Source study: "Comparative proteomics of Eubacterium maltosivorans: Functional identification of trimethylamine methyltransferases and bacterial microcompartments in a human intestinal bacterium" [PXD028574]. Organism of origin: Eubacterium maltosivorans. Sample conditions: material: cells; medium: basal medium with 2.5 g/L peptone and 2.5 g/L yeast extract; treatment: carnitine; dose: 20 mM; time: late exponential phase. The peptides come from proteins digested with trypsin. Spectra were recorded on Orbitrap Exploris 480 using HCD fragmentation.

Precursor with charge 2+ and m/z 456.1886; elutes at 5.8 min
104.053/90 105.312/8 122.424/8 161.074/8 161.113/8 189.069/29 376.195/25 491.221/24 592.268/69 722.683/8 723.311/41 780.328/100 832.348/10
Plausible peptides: {"MGMTDSNR": "confident"}
Chemical formula: C33H58N12O14S2
Error: -1.1 ppm
Intensity explained: 90%
Bonds covered: 5 of 7
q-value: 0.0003
Protein match: DUF4445 domain-containing protein (CPZ25_018680, A0A4P9CCF3)
Location: 124-131
Measured neutral mass: 910.363 Da
Peak annotations: 780.328 = y7, 104.053 = immonium M, 592.268 = y5, 723.311 = y6, 189.069 = b2, 376.195 = y3, 491.221 = y4, 161.074 = a2